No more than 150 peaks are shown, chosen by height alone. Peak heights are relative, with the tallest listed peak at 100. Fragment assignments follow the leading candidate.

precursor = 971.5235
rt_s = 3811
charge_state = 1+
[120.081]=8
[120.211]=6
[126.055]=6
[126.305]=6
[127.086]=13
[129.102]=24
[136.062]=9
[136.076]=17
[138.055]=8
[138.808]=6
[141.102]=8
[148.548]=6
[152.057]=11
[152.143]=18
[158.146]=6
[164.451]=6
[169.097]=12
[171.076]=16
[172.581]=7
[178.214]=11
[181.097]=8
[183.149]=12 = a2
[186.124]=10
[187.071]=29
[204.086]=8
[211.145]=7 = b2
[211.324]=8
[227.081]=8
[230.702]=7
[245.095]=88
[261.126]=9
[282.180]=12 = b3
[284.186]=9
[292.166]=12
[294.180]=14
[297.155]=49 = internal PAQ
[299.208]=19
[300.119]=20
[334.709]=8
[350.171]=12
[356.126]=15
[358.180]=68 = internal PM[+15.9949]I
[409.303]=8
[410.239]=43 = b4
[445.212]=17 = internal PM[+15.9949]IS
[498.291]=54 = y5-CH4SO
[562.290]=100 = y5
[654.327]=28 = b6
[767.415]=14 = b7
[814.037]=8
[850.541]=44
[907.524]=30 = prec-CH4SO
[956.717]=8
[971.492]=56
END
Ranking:
  LPAQPM[+15.9949]ISV (99%)
Modified residues: oxidation on M6
Chemical formula: C43H74N10O13S
Theoretical neutral mass: 970.5158 Da
Error: +0.5 ppm
Backbone bonds with an ion: 5 of 8
Source protein: Kynurenine 3-monooxygenase (KMO, O15229)
Species: Homo sapiens
Observed mass: 970.516 Da
Residues the ladder does not order: L1-P2, P5-M6, S8-V9

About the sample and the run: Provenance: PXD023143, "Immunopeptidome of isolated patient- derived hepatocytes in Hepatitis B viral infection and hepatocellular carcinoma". The sample was obtained from Homo sapiens. Experimental condition: extract: HLA-I bound peptides (immunoprecipitation). Digestion: none; peptides measured without protease treatment. Instrument used: Orbitrap Fusion Lumos. Fragmentation used: HCD.